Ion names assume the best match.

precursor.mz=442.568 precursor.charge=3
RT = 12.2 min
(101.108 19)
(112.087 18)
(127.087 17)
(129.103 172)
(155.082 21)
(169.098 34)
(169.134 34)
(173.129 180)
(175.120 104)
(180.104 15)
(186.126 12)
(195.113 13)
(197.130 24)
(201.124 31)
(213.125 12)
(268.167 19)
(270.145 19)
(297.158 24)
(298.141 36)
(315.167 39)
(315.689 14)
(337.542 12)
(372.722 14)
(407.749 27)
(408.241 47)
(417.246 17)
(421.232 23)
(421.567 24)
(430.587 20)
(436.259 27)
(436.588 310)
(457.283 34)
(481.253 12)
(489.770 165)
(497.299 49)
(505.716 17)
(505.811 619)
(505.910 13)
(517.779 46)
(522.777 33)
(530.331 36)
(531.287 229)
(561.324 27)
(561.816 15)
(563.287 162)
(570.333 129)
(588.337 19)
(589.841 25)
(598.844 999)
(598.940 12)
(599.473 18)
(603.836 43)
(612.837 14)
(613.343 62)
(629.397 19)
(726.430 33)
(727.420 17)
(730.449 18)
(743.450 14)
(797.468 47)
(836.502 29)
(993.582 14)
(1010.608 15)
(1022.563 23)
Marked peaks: 175.120 [y1], 372.722 [y5^2+], 408.241 [y6^2+], 489.770 [y7^2+], 563.287 [y8^2+], 201.124 [b2], 481.253 [y7-17^2+], 531.287 [y8-64^2+], 173.129 [a2], 421.232 [prec-64^3+], 112.087 [imm R-17], 421.567 [prec-64^3+ M+1]
Proposed sequence: SLM[Oxidation]YAYIHRR
Assignment confidence: high
PTMs: oxidation on M3
Chemical formula: C59H92N18O15S
Share of listed intensity explained: 23%
Backbone bonds with an ion: 5 of 9
Species: Acididesulfobacillus acetoxydans
Observed mass: 1324.682 Da

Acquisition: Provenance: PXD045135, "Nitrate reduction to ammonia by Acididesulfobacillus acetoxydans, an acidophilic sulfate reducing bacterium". In terms of species, the sample is from Acididesulfobacillus acetoxydans. The sample: strain: DSM 29876; material: cells; medium: anoxic basal medium with glycerol and yeast extract; time: mid-exponential phase; treatment: sulfate as electron acceptor (20 mM sulfate). Proteins were proteolysed with trypsin. The instrument in this experiment was Orbitrap Exploris 480; ions were fragmented by HCD.